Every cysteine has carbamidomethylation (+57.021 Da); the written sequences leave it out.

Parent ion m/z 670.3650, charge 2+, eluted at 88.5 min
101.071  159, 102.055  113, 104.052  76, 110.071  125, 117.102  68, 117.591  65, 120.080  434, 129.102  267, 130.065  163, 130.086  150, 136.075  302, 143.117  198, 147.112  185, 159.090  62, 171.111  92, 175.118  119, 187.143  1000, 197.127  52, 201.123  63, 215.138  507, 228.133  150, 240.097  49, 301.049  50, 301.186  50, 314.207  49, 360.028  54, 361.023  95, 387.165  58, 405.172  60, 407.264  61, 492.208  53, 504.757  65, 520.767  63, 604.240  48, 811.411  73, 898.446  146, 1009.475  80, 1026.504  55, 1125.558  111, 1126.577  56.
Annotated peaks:
- immonium Q, 101.071
- immonium E, 102.055
- immonium F, 120.080
- y1-H2O, 129.102
- y1-NH3, 130.086
- y1, 147.112
- a2, 187.143
- b2-H2O, 197.127
- b2, 215.138
- int VQ, 228.133
- b3, 314.207
- y3, 407.264
- int QSFE, 492.208
- y8-H2O++, 504.757
Candidate sequences: {"TIVQSFEQFIK": "good"}
PTMs: none | Share of listed intensity explained: 58% | Bond coverage: 4 of 10 | Protein's organism: Nitrospira moscoviensis | Precursor neutral mass: 1338.715 Da | Order not fixed by the main ion series: T1-I2, Q4-Q8, F9-I10

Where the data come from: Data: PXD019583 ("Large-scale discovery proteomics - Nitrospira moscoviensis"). The biological material was derived from Nitrospira moscoviensis. The sample: run type: fraction series; strain: M-1; genome: NZ_CP011801.1; material: cells; medium: NOB mineral salts medium with nitrite; setting: membrane bioreactor, steady state; extract: soluble protein fraction, high pH reversed-phase fractionated; fraction: high pH fraction 6. Digestion of the proteins employed trypsin. Spectra from Q Exactive.